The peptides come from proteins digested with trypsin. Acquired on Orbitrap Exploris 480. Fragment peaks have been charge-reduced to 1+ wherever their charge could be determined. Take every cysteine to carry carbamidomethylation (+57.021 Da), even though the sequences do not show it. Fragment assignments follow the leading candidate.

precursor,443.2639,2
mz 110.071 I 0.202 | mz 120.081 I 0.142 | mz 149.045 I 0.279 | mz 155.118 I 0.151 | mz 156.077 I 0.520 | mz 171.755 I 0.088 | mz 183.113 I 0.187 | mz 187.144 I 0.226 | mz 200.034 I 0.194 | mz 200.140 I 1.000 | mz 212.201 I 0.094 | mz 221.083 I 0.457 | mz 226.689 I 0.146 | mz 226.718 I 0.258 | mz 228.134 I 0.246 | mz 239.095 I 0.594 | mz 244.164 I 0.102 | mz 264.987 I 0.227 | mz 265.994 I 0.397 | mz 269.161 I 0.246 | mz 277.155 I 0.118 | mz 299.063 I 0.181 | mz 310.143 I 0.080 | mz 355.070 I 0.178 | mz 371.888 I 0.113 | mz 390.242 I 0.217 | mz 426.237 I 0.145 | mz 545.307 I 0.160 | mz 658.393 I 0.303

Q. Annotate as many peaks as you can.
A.
| m/z | ion |
|---|---|
| 110.071 | Imm-H |
| 156.077 | y1 |
| 200.140 | a2 |
| 228.134 | b2 |
| 269.161 | y2 |
| 390.242 | int. ILY |
| 545.307 | y4 |
| 658.393 | y5 |

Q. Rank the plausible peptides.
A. NILYLLH, probability 0.95

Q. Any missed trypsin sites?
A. The peptide contains none.